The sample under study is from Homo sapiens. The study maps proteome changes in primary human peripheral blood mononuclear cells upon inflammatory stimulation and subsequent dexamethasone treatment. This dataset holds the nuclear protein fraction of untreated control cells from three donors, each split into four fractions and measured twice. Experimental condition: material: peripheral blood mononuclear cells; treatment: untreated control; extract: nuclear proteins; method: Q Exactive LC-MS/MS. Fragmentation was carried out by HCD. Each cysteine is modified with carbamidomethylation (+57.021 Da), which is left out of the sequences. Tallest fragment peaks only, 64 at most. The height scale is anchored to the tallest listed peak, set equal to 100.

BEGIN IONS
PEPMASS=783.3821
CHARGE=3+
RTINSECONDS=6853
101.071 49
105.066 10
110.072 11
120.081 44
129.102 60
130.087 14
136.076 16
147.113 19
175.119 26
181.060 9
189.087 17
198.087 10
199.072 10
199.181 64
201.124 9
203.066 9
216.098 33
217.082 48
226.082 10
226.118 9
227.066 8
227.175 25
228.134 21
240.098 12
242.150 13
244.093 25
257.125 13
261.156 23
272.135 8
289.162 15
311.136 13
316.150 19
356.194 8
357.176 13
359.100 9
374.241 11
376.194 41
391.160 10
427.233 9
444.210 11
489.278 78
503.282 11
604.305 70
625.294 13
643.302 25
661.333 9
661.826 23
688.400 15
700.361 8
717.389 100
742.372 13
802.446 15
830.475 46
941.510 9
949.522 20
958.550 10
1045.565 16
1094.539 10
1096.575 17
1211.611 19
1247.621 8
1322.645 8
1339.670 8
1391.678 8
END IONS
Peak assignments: 175.12 y1; 289.16 y2; 376.19 y3; 489.28 y4; 604.31 y5; 717.39 y6; 830.48 y7; 1045.57 y9; 1247.62 y11; 1391.68 y13; 217.08 b2; 316.15 b3; 444.21 b4; 643.30 b6; 742.37 b7; 272.14 y2-NH3; 700.36 y6-NH3; 941.51 y8-NH3; 199.07 b2-H2O; 625.29 b6-H2O; 189.09 a2; 198.09 int SQ-H2O; 199.18 int IL-CO; 201.12 int LS; 203.07 int SD; 216.10 int SQ; 227.18 int IL; 228.13 int VQ; 242.15 int QI; 257.13 int QQ; 356.19 int VQQ; 357.18 int EVQ; 427.23 int VQQA; 101.07 imm(Q)
First choice: SEVQQAVSQGSSDSQILDLSNR - secure, 99%
Formula: C94H158N30O40; Calculated monoisotopic mass: 2347.1252 Da; Matched intensity: 64%; Protein: Poly [ADP-ribose] polymerase 1 (PARP1, P09874); Order not shown by the fragments: S1-E2, Q5-A6, S8-Q9, G10-S11, S12-D13, S14-Q15